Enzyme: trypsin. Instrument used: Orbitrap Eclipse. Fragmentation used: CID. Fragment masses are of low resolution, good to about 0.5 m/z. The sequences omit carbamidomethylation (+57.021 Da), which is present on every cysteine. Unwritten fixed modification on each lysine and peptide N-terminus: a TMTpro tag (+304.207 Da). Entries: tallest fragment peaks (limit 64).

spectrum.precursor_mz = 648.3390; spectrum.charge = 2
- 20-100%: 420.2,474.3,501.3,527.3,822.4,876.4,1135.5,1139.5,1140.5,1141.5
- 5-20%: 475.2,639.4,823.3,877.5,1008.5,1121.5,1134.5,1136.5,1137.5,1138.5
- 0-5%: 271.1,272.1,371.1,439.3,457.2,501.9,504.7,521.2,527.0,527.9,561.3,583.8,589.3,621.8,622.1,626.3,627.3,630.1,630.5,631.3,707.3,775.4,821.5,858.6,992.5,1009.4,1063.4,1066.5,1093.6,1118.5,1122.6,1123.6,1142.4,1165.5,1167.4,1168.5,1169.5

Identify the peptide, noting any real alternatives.
DTWDWLR (0.99)

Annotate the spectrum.
822.4 -> b4, 474.3 -> y3, 876.4 -> y6, 420.2 -> b1, 1121.5 -> b6, 1008.5 -> b5, 639.4 -> parent-H2O^2+, 823.3 -> b4 isotope, 475.2 -> y3 isotope, 877.5 -> y6 isotope, 707.3 -> b3, 1122.6 -> b6 isotope, 271.1 -> y2-NH3, 589.3 -> y4, 521.2 -> b2, 1009.4 -> b5 isotope

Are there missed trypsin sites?
Zero.

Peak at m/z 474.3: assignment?
The signal at m/z 474.3 is annotated y3: the last 3 residues (WLR), charge 1+.

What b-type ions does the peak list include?
b1, b2, b3, b4, b5 and b6.

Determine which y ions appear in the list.
y3, y4 and y6.